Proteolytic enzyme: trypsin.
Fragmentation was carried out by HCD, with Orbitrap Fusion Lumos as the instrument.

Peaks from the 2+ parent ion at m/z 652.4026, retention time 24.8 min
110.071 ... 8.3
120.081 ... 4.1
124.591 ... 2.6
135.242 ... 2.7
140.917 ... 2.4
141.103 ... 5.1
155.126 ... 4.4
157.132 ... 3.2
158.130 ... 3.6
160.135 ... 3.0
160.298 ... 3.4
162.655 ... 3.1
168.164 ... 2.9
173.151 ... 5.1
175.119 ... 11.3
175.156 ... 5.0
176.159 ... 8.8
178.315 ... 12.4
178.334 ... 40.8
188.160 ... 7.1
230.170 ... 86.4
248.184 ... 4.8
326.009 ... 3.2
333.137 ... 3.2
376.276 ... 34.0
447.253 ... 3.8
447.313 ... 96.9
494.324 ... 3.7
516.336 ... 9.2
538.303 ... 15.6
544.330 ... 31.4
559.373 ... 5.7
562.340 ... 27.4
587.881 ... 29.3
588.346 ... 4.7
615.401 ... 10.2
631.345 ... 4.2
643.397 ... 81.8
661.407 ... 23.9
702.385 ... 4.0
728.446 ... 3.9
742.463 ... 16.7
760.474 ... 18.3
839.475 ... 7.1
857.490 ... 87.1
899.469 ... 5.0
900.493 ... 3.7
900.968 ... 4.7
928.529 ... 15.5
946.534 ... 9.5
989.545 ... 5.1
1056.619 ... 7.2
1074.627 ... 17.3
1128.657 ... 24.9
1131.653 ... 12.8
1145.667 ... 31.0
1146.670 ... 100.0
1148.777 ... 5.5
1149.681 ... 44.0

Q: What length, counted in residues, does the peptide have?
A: 8 residues.

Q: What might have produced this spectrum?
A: EGK(tmt)VVDAK(tmt)
ID confidence: almost certain, 99%
Alternatives: none

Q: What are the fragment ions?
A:
230.17  cleaved tag
376.28  y1
447.31  y2
516.34  a3
544.33  b3
559.37  y6^2
562.34  y3
587.88  y7^2
615.40  a4
643.40  b4
661.41  y4
742.46  b5
760.47  y5
839.48  b6-H2O
857.49  b6
928.53  b7